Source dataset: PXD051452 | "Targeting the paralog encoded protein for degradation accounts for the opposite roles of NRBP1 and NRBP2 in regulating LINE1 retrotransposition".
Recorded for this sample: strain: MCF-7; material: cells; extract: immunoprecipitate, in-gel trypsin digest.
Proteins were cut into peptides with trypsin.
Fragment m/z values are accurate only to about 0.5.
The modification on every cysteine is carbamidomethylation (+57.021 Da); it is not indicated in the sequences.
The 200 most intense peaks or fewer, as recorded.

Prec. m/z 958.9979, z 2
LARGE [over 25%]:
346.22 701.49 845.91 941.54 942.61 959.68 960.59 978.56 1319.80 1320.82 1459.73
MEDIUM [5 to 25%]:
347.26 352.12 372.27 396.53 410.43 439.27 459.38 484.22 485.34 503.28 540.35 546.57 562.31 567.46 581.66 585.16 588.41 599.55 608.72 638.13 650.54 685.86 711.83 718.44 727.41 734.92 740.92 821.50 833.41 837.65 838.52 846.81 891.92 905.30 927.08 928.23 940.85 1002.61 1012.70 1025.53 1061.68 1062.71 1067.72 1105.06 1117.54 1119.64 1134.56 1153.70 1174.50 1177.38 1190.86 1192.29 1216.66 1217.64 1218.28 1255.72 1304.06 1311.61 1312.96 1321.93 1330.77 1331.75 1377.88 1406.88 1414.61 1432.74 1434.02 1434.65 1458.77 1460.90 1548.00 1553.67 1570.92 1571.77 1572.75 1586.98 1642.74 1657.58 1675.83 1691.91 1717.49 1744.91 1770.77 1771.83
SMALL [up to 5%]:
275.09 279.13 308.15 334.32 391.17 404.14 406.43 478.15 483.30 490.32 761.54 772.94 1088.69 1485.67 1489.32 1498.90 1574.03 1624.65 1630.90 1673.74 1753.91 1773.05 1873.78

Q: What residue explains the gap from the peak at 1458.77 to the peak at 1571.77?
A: The spacing comes out at 113.00. That corresponds to leucine or isoleucine (L/I), residue mass 113.08.

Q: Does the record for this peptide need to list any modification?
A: Yes, it has oxidation on M9.

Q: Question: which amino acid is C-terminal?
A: Residue: lysine (K).

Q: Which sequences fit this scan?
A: IEELLEENM[+15.9949]VLEIAQK
Chance of being right: 0.99
Not ruled out: none

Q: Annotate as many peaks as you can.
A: 275.09: y_2; 346.22: y_3; 372.27: b_3; 459.38: y_4; 485.34: b_4; 588.41: y_5; 701.49: y_6; 727.41: b_6; 1061.68: y_9; 1062.71: y_9 iso1; 1117.54: b_9; 1216.66: b_10; 1217.64: b_10 iso1; 1319.80: y_11; 1320.82: y_11 iso1; 1432.74: y_12; 1458.77: b_12; 1571.77: b_13; 1753.91: b_15-17

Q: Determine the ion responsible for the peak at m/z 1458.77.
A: The ion observed at m/z 1458.77 is b_12. It represents the first 12 residues (IEELLEENMVLE), charge 1+.

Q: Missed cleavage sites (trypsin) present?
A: Count: 0.

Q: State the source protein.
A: Protein Daple (CCDC88C, Q9P219), residues 408 to 423.